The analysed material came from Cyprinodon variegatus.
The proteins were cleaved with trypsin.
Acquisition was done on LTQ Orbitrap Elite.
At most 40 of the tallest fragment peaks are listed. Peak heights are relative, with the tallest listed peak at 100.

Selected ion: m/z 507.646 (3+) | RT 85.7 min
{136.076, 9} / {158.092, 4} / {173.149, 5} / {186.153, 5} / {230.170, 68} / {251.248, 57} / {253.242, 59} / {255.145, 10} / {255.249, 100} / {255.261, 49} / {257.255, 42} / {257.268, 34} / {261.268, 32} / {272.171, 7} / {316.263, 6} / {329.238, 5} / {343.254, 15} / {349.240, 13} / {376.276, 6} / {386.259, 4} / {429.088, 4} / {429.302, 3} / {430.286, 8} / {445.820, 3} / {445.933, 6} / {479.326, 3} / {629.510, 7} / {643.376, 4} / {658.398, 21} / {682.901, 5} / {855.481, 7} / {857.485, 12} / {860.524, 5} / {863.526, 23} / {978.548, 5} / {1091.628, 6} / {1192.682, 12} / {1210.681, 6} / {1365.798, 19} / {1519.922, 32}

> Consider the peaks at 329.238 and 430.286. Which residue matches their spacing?
Gap of 101.048 observed, consistent with residue mass 101.048 for threonine (T).

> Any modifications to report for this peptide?
Yes, record a TMT 6/10/11-plex tag on the N-terminus and a TMT 6/10/11-plex tag on K7.

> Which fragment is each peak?
272.171 → y2
863.526 → y5
978.548 → y6
1091.628 → y7
1192.682 → y8
329.238 → b1
430.286 → b2
658.398 → b4
158.092 → y1-17
255.145 → y2-17
136.076 → immonium Y
230.170 → intact tag

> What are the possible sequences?
(tmt)-VTLDYAK(tmt)PR, 99%